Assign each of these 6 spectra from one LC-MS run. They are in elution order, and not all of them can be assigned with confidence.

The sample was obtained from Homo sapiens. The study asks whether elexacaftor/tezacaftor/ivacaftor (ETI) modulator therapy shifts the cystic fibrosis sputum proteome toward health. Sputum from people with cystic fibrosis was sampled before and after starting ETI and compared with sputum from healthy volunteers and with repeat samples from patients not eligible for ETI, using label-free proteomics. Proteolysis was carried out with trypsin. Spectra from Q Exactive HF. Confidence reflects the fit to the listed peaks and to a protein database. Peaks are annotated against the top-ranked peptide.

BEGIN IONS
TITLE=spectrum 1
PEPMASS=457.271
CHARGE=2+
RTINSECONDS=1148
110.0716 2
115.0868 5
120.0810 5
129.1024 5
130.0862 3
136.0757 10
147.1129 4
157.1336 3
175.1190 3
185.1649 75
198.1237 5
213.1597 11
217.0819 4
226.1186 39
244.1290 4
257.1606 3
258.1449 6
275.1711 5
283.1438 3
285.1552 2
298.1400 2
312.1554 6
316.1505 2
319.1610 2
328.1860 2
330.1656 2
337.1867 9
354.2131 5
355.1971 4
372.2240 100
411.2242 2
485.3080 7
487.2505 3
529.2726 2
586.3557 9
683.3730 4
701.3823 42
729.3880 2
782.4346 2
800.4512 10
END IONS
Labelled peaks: 129.10 y1-H2O, 130.09 y1-NH3, 147.11 y1, 185.16 a2, 198.12 int. PQ-CO, 213.16 b2, 217.08 int. DT, 226.12 int. PQ, 257.16 y2-H2O, 258.14 y2-NH3, 275.17 y2, 298.14 int. VDT-H2O, 312.16 int. DTL-H2O, 316.15 int. VDT, 328.19 b3, 330.17 int. DTL, 354.21 y3-H2O, 355.20 y3-NH3, 372.22 y3, 411.22 b4-H2O, 485.31 y4, 586.36 y5, 683.37 y6-H2O, 701.38 y6, 782.43 y7-H2O, 800.45 y7
Assignment: LVDTLPQK
Reliability: very strong, 99%
Formula: C41H72N10O13 | Calculated monoisotopic mass: 912.5280 Da | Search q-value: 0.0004 | Protein: Uteroglobin (SCGB1A1, P11684) | Location: 65-72 | Measured neutral mass: 912.527 Da

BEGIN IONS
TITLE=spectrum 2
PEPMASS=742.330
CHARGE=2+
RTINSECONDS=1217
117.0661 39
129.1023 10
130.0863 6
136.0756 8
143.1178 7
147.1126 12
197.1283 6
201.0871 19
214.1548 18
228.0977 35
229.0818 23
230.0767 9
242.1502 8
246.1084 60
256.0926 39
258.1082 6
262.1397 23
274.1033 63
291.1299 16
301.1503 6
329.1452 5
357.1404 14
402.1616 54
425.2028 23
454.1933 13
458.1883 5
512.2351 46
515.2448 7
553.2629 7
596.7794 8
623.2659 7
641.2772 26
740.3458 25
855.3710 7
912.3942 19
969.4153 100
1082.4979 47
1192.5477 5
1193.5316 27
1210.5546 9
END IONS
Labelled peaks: 117.07 a1, 129.10 y1-H2O, 130.09 y1-NH3, 136.08 imm. Y, 147.11 y1, 214.15 int. QL-CO, 230.08 int. GGD, 242.15 int. QL, 246.11 a2, 256.09 b2-H2O, 258.11 int. EQ, 262.14 y2, 274.10 b2, 329.15 int. GGDV, 402.16 b3, 425.20 y3, 512.24 y4, 515.24 b4, 596.78 y11-H2O^2, 623.27 y5-H2O, 641.28 y5, 740.35 y6, 855.37 y7, 912.39 y8, 969.42 y9, 1082.50 y10, 1192.55 y11-H2O, 1193.53 y11-NH3, 1210.55 y11
Assignment: [+57.0215]-SEQLGGDVESYDK
Reliability: moderate, 75%
Competing matches: other (very weak, 25%)
Measured neutral mass: 1482.645 Da

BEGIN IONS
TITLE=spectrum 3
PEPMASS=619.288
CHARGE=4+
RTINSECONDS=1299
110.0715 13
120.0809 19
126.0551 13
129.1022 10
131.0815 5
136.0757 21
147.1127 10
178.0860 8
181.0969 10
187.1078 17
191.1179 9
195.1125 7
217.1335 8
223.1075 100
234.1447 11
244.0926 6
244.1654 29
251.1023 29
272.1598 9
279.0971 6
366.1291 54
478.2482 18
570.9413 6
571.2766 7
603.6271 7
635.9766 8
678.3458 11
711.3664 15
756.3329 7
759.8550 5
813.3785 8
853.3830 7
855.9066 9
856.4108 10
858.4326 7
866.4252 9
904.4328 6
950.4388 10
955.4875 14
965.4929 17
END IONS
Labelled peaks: 110.07 imm. H, 120.08 imm. F, 129.10 y1-H2O, 136.08 imm. Y, 147.11 y1, 195.11 int. PP, 223.11 a2, 234.14 y2, 251.10 b2, 279.10 int. YD, 366.13 b3, 478.25 y8^2, 711.37 y6, 858.43 y7, 955.49 y8
Assignment: SYDVPPPPMEPDH[+57.0215]PFYSNISK
Reliability: very weak, 25%
Competing matches: SYDVPPPPME[+57.0215]PDHPFYSNISK (very weak, 5%); other (moderate, 70%)
These differ only in where the modification sits.
Measured neutral mass: 2473.123 Da

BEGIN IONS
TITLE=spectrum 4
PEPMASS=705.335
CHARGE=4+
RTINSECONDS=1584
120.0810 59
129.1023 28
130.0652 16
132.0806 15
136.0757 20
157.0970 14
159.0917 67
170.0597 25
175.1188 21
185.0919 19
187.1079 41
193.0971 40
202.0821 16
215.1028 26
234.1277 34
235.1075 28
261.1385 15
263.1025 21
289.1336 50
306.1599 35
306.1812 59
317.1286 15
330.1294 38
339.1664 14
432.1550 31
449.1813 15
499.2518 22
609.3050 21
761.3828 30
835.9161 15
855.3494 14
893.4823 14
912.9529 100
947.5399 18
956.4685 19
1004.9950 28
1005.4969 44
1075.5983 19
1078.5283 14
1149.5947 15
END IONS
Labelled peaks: 120.08 imm. F, 136.08 imm. Y, 159.09 imm. W, 175.12 y1, 306.16 a2, 330.13 int. DVD, 339.17 int. PSPG, 449.18 b3, 835.92 y14^2, 893.48 y7, 912.95 y16^2, 956.47 y17^2, 1005.00 y18^2, 1005.50 y8-NH3, 1078.53 y19^2
Assignment: WFDVDFPSPGPH[+57.0215]GGDKETYNNIIR
Reliability: very weak, 25%
Competing matches: WFDVDFPSPGPHGGDKE[+57.0215]TYNNIIR (very weak, 5%); WFDVDFPSPGPHGGD[+57.0215]KETYNNIIR (very weak, 5%); other (moderate, 65%)
These differ only in where the modification sits.
Measured neutral mass: 2817.311 Da

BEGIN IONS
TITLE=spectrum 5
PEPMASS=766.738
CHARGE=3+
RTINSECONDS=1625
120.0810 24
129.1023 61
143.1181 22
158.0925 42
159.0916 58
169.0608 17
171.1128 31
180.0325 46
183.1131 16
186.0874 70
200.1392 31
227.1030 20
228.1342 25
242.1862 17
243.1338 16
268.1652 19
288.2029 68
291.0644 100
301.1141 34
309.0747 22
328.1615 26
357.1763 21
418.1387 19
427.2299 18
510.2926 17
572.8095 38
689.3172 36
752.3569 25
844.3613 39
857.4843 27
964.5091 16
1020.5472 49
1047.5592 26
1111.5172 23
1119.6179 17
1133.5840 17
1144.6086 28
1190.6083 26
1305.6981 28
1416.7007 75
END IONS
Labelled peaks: 158.09 a2, 169.06 b2-NH3, 186.09 b2, 288.20 y2, 301.11 b3, 357.18 int. DLQ, 752.36 y5, 964.51 y7, 1190.61 y9, 1416.70 y11
Assignment: NADLQVLKPEPELVYE[+57.0215]DLR
Reliability: very weak, 20%
Competing matches: NADLQVLKPEPELVYED[+57.0215]LR (very weak, 20%); other (weak, 60%)
These differ only in where the modification sits.
Measured neutral mass: 2297.192 Da

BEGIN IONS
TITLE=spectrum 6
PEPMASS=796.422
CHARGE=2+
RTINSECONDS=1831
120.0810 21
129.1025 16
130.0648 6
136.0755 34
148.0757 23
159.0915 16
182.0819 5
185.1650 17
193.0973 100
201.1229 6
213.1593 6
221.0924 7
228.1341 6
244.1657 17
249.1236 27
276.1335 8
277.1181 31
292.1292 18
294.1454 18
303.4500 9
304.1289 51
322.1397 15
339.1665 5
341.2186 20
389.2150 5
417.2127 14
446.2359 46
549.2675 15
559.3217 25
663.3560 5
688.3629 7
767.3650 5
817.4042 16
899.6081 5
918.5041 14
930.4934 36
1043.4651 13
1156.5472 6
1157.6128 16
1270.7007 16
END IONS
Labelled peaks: 129.10 y1-H2O, 136.08 imm. Y, 193.10 a1, 221.09 b1, 228.13 int. LN, 294.15 a2, 304.13 b2-H2O, 322.14 b2, 341.22 int. LNI, 389.22 y4, 417.21 b3-H2O, 446.24 y5, 549.27 b4, 559.32 y6, 688.36 y7, 817.40 y8, 930.49 y9, 1157.61 y11, 1270.70 y12
Assignment: [+57.0215]-YTLNILEEIGGGQK
Reliability: strong, 85%
Competing matches: other (very weak, 15%)
Formula: C70H114N18O24 | Calculated monoisotopic mass: 1590.8253 Da | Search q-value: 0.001 | Protein: Plastin-2 (LCP1, P13796) | Location: 502-515 | Measured neutral mass: 1590.829 Da